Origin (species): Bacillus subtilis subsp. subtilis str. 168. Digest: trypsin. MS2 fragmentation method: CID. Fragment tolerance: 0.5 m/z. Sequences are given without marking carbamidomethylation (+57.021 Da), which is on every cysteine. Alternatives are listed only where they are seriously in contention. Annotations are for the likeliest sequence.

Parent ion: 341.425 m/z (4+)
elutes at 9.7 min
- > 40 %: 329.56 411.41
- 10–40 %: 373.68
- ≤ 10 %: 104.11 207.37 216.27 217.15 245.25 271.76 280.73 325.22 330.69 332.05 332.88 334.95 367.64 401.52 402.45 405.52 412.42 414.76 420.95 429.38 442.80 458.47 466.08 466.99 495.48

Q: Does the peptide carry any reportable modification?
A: Nope.

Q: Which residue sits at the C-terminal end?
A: Arginine, i.e. R.

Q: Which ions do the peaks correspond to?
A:
280.73	y4++
495.48	y8++
373.68	y9+++
411.41	y10+++
217.15	a2

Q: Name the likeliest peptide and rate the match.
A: MLEGRTDEQKR (confidence 0.85); alternatively something unlisted (confidence 0.15)